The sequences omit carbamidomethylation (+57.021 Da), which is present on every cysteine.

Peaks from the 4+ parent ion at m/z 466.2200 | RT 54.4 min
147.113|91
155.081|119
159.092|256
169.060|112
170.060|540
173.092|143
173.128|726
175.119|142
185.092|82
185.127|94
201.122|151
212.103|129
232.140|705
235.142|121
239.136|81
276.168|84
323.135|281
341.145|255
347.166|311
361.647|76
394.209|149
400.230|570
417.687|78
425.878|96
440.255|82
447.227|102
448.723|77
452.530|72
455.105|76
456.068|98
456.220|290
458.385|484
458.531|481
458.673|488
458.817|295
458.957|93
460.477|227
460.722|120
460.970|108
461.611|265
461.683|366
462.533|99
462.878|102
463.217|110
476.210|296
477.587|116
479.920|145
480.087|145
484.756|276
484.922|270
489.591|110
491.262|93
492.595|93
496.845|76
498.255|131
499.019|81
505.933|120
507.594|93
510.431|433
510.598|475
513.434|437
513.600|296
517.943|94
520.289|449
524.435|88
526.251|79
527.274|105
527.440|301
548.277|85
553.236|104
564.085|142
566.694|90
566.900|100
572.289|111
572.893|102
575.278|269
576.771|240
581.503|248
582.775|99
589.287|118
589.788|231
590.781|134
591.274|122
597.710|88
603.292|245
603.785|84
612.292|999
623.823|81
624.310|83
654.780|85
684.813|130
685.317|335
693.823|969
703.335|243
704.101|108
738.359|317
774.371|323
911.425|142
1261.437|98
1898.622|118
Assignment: EGATVYATGTHAQVEDGR - 90%
Mods: none; Calculated mass: 1860.8602 Da; Error: -5.0 ppm; Source protein: Pyrroline-5-carboxylate reductase 1, mitochondrial (PYCR1, P32322); Protein positions: 130-147; Species: Homo sapiens; Measured neutral mass: 1860.851 Da; Order not fixed by the main ion series: E1-T10
Peak assignments: 169.060 [b(2)-18]; 175.119 [y(1)]; 232.140 [y(2)]; 341.145 [b(4)-18]; 347.166 [y(3)]; 456.220 [y(8)^2+]; 476.210 [y(4)]; 526.251 [y(10)-18^2+]; 575.278 [y(5)]; 576.771 [y(11)-18^2+]; 612.292 [y(12)-18^2+]; 685.317 [y(6)-18]; 703.335 [y(6)]; 774.371 [y(7)]; 911.425 [y(8)]

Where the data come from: Source species: Homo sapiens. Sample conditions: strain: U2OS; material: whole cell lysate; method: SILAC (light vs heavy arginine), Q Exactive Top10 DDA. Proteins were cut into peptides with trypsin. MS/MS fragmentation: HCD.